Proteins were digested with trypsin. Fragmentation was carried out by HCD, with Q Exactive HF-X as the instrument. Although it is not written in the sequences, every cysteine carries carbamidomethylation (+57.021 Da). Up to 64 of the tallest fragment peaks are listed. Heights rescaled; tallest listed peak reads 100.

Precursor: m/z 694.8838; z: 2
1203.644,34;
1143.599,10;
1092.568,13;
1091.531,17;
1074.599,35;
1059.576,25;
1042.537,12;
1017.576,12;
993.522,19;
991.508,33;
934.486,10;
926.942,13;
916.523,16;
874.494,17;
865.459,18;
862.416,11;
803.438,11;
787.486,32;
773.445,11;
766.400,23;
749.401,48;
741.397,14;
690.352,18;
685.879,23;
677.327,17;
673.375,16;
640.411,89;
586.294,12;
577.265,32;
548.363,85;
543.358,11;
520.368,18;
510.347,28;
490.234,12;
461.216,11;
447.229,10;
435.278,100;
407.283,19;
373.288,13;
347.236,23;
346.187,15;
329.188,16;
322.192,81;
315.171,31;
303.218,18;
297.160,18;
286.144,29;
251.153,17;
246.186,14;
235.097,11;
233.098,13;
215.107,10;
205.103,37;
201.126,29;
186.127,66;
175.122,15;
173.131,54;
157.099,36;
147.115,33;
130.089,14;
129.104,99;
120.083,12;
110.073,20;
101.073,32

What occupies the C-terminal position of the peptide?
Lysine (K).

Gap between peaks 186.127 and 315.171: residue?
Taking the difference yields 129.044, in agreement with glutamate (E), residue mass 129.043.

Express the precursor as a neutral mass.
Applying (m/z − 1.00728) × 2 yields 1387.753 Da.

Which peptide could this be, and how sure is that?
GKEGTEFPPVTVK (near certain, 99%)

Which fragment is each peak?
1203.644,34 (y11+);
1143.599,10 (n/a);
1092.568,13 (n/a);
1091.531,17 (n/a);
1074.599,35 (y10+);
1059.576,25 (n/a);
1042.537,12 (b10+);
1017.576,12 (y9+);
993.522,19 (n/a);
991.508,33 (n/a);
934.486,10 (n/a);
926.942,13 (n/a);
916.523,16 (y8+);
874.494,17 (n/a);
865.459,18 (n/a);
862.416,11 (n/a);
803.438,11 (n/a);
787.486,32 (y7+);
773.445,11 (n/a);
766.400,23 (n/a);
749.401,48 (n/a);
741.397,14 (n/a);
690.352,18 (n/a);
685.879,23 (precursor-H2O++);
677.327,17 (n/a);
673.375,16 (n/a);
640.411,89 (y6+);
586.294,12 (n/a);
577.265,32 (n/a);
548.363,85 (n/a);
543.358,11 (y5+);
520.368,18 (n/a);
510.347,28 (n/a);
490.234,12 (n/a);
461.216,11 (n/a);
447.229,10 (n/a);
435.278,100 (n/a);
407.283,19 (n/a);
373.288,13 (n/a);
347.236,23 (y3+);
346.187,15 (n/a);
329.188,16 (n/a);
322.192,81 (n/a);
315.171,31 (b3+);
303.218,18 (n/a);
297.160,18 (b3-H2O+);
286.144,29 (n/a);
251.153,17 (n/a);
246.186,14 (y2+);
235.097,11 (n/a);
233.098,13 (n/a);
215.107,10 (n/a);
205.103,37 (n/a);
201.126,29 (n/a);
186.127,66 (b2+);
175.122,15 (n/a);
173.131,54 (n/a);
157.099,36 (n/a);
147.115,33 (y1+);
130.089,14 (y1-NH3+);
129.104,99 (y1-H2O+);
120.083,12 (immonium F);
110.073,20 (n/a);
101.073,32 (n/a)

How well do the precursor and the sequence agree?
+13.2 ppm, based on a calculated m/z of 694.8746.

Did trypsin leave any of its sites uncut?
Number missed: 1, directly after K2.

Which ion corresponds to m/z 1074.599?
m/z: 1074.599 | Ion: y10+ | Description: the last 10 residues (GTEFPPVTVK), charge 1+

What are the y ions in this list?
y1, y2, y3, y5, y6, y7, y8, y9, y10 and y11.